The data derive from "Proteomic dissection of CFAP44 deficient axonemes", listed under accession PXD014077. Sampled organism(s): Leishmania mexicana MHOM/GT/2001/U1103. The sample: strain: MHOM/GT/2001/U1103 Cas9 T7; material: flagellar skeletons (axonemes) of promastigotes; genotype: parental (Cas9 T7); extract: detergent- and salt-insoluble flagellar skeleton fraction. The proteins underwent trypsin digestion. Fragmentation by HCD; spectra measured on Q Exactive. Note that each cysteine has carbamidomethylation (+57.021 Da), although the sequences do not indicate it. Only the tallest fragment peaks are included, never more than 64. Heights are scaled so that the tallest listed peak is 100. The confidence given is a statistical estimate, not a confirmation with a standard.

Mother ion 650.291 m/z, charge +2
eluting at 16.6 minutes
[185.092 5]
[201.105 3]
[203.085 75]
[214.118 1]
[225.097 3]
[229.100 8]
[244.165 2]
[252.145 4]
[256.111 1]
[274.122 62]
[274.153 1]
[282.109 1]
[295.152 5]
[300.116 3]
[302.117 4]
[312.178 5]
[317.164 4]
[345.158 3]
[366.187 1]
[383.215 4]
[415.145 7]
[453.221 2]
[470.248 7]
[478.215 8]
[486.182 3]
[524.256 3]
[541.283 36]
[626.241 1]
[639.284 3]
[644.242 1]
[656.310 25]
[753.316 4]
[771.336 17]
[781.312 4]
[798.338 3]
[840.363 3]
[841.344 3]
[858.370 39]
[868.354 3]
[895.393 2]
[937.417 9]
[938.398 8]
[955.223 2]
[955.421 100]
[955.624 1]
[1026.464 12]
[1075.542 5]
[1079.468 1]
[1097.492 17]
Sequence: AMAAPSDDASAHR (99%)
Chemical formula: C51H82N18O20S
Theoretical neutral mass: 1298.5673 Da
Species: Leishmania mexicana
Measured neutral mass: 1298.567 Da
Annotated peaks:
int PS: 185.09
b2+: 203.09
b3-H2O+: 256.11
b3+: 274.12
int PSD-H2O: 282.11
y2-NH3+: 295.15
int PSD: 300.12
y2+: 312.18
a4+: 317.16
b4+: 345.16
y3-NH3+: 366.19
y3+: 383.22
int PSDD: 415.15
y4-NH3+: 453.22
y4+: 470.25
y9++: 478.22
int PSDDA: 486.18
y5-NH3+: 524.26
y5+: 541.28
y6-NH3+: 639.28
y6+: 656.31
y7+: 771.34
y8-H2O+: 840.36
y8-NH3+: 841.34
y8+: 858.37
y9-H2O+: 937.42
y9-NH3+: 938.40
y9+: 955.42
y10+: 1026.46
y11+: 1097.49